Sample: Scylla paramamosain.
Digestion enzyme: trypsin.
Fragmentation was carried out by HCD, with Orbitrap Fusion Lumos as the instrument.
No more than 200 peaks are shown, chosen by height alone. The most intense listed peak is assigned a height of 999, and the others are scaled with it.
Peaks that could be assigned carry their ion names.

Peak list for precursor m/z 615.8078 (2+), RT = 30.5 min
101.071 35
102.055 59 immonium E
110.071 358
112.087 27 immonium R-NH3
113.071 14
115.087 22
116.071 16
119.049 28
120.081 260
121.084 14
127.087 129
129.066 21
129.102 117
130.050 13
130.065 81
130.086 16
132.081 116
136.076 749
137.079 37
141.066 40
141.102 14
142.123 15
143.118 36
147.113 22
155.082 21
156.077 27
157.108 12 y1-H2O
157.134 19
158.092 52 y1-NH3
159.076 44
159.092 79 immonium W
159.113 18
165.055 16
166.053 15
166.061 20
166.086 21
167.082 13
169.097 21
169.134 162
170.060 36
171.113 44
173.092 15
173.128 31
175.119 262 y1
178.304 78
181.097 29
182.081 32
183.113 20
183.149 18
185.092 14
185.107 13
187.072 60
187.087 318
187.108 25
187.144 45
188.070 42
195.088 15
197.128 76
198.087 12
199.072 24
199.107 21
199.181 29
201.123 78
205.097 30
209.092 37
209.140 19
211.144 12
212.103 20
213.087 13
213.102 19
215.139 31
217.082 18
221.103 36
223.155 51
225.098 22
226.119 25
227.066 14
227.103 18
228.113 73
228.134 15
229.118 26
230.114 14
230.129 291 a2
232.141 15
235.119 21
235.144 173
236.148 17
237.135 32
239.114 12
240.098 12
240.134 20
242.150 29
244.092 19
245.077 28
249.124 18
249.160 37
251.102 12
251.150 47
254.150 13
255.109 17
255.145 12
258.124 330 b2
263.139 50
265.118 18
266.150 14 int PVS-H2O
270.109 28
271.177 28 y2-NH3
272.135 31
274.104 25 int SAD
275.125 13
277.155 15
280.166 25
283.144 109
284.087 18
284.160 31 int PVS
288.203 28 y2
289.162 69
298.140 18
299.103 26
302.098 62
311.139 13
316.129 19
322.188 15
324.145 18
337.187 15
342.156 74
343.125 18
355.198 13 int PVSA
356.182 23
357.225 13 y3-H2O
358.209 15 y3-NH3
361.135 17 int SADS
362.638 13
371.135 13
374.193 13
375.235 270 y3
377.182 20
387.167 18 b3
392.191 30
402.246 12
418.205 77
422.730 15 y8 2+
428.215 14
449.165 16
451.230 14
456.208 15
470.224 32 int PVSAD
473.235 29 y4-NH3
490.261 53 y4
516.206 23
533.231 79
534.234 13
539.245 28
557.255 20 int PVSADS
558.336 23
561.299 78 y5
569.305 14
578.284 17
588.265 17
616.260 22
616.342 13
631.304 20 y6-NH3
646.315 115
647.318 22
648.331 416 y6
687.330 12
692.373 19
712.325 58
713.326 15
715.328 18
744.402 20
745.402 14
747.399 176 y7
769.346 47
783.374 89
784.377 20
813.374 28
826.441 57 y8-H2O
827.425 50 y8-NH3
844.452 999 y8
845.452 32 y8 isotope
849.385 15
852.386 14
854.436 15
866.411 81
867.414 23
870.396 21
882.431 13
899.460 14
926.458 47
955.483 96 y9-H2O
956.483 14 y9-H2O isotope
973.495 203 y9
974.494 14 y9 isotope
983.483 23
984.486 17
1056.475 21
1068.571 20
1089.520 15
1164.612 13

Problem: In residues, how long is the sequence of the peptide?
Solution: It has 11 residues.

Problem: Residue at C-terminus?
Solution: Residue: arginine (R).

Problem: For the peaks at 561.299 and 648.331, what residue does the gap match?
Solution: The step is 87.032; serine (S) has residue mass 87.032 and matches it.

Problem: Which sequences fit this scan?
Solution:
  AWEPVSADSIR (prob. 99%)

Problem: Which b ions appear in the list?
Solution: b2 and b3.

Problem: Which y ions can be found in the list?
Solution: y1, y2, y3, y4, y5, y6, y7, y8 and y9.